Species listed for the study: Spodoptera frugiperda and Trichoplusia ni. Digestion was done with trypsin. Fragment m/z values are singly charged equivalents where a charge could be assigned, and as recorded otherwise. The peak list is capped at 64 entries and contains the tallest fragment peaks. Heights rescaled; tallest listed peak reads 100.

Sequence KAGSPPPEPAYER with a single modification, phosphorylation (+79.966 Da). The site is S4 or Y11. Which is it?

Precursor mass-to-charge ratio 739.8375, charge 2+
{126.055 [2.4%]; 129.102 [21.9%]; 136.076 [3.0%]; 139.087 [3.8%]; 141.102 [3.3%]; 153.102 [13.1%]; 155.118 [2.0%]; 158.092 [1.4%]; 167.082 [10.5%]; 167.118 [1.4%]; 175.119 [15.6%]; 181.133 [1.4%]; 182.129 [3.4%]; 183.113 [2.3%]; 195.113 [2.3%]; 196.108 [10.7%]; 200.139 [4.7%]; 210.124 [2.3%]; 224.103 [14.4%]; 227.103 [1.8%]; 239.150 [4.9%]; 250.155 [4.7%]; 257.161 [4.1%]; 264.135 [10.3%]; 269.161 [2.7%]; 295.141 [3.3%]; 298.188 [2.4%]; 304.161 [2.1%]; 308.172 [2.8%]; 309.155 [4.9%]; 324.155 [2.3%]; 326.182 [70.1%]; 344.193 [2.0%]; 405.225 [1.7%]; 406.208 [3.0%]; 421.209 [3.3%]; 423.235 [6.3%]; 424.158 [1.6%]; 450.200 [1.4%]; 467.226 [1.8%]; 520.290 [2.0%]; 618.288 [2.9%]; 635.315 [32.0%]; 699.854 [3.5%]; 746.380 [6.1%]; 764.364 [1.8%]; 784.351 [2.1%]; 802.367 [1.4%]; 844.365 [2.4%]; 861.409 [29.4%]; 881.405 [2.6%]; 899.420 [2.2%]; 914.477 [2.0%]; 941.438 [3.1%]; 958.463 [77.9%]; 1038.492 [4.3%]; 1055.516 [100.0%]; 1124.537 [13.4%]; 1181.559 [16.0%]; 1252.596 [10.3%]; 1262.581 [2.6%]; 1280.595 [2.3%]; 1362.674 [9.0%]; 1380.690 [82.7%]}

Take y5 at 635.315, y8 at 958.463 and y9 at 1055.516: this evidence fits S4 and not Y11. The modification is placed on S4, which gives KAGS(ph)PPPEPAYER.

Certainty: 99%
Peak labels: imm(Y) (136.076) | y1-NH3 (158.092) | PP-CO internal (167.118) | y1 (175.119) | b2-H2O (182.129) | b2-NH3 (183.113) | PP internal (195.113) | b2 (200.139) | PE internal (227.103) | b3-H2O (239.150) | b3 (257.161) | y2 (304.161) | PPE internal (324.155) | b4-H3PO4 (326.182) | PPPE internal (421.209) | b5-H3PO4 (423.235) | b4 (424.158) | y3-NH3 (450.200) | y3 (467.226) | b6-H3PO4 (520.290) | y5-NH3 (618.288) | y5 (635.315) | b8-H3PO4 (746.380) | y6 (764.364) | b8 (844.365) | y7 (861.409) | b10-H3PO4 (914.477) | y8-NH3 (941.438) | y8 (958.463) | y9-NH3 (1038.492) | y9 (1055.516) | y10-H3PO4 (1124.537) | y11-H3PO4 (1181.559) | y12-H3PO4 (1252.596)